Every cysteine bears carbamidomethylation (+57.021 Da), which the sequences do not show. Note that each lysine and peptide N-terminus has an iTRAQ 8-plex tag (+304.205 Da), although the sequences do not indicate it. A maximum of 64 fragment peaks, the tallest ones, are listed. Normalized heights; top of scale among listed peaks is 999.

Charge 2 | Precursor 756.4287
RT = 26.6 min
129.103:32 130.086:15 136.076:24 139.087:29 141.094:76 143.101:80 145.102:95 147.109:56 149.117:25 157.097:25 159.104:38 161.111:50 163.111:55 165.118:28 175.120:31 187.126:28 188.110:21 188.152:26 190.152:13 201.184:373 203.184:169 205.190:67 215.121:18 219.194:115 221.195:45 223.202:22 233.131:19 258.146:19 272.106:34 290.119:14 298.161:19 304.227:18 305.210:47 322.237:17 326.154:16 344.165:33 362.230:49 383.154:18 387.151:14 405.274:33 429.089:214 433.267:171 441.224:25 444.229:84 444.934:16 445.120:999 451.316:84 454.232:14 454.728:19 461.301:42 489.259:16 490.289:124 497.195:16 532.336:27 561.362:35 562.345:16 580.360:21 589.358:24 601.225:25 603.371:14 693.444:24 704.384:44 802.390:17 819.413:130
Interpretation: QGVDDIEK, high, 99%
Molecular formula: C51[13C]14H110N16[15N]2O22; Calculated mass: 1510.8452 Da; Error: -1.6 ppm; Share of listed intensity explained: 19%; Backbone bonds with an ion: 7 of 7; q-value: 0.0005; From protein: Microtubule-associated protein 1B (Map1b, P15205); Position in protein: 911-918
Peak annotations:
* 305.210 = tag ion
* 405.274 = a1
* 433.267 = b1
* 451.316 = y1
* 490.289 = b2
* 561.362 = a3
* 562.345 = y2-H2O
* 580.360 = y2
* 589.358 = b3
* 693.444 = y3
* 704.384 = b4
* 802.390 = b5-NH3
* 819.413 = b5

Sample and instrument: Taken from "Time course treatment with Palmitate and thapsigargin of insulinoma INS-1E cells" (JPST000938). The sample under study is from Rattus rattus. Experimental condition: material: INS-1E insulinoma cells; strain: INS-1E. The digesting enzyme was trypsin. MS instrument: LTQ Orbitrap Velos | fragmentation: HCD.